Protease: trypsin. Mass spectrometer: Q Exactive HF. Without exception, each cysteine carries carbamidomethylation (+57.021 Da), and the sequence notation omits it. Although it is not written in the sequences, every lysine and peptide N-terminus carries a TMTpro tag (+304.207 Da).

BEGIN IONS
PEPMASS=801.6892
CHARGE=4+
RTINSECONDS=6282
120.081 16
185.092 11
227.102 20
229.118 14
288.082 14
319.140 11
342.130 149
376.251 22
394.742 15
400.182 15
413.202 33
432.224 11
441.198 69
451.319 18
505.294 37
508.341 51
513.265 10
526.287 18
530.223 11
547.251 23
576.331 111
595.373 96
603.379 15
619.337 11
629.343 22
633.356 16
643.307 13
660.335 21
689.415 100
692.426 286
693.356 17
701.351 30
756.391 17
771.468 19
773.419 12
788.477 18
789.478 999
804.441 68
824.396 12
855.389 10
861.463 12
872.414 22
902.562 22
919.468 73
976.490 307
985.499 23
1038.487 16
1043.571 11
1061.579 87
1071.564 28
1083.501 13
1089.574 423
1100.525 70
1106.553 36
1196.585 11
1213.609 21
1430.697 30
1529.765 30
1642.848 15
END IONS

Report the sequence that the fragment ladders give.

The uncharged mass of the precursor at m/z 801.6892 (4+) is 3202.728 Da.

In the y series, reading runs from the C-terminus and begins at water plus a proton (19.018):
y1 451.319: +432.301 = K(+304.21)
y2 508.341: +57.022 = G
y3 595.373: +87.032 = S
y4 692.426: +97.053 = P
y5 789.478: +97.052 = P
y6 902.562: +113.084 = L/I
From the final y ion to the whole peptide (MH+): 2301.17 = an open gap

Start at 1.007 (a proton) and follow the b series from the N-terminus:
b1 376.251: +375.244 = A with the terminal +304.21
b2 505.294: +129.043 = E
b3 576.331: +71.037 = A
b4 689.415: +113.084 = L/I
b5 804.441: +115.026 = D
b6 919.468: +115.027 = D
b7 976.490: +57.022 = G
b8 1089.574: +113.084 = L/I
b? 1430.697: +341.123 = an open gap
b? 1529.765: +99.068 = V
b? 1642.848: +113.083 = L/I

b 1642.848 plus y 902.562 differs from the neutral mass plus two protons by 659.33 = an open gap

Partial sequence: AEALDDGL<341.123>VL<659.33>LPPSGK. L stands for leucine or isoleucine, which have the same mass.

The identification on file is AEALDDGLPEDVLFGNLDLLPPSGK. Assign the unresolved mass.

- PED: calculated 341.122, observed 341.123
- FGNLDL: calculated 659.328, observed 659.33
Calculated mass 3202.726 Da; observed 3202.728 Da.

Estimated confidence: almost certain
Interpreted peaks:
ion	m/z
y1	451.319
y2	508.341
y3	595.373
y4	692.426
y5	789.478
y6	902.562
b1	376.251
b2	505.294
b3	576.331
b4	689.415
b5	804.441
b6	919.468
b7	976.490
b8	1089.574
b11	1430.697
b12	1529.765
b13	1642.848
y5-18	771.468
b8-18	1071.564
a8	1061.579
int. PS	185.092
int. PE	227.102
int. LD	229.118
int. DDG	288.082
int. FGN	319.140
int. PED	342.130
int. GNLD	400.182
int. LFGN	432.224
int. PEDV	441.198
int. PEDVLF	701.351
Imm-F	120.081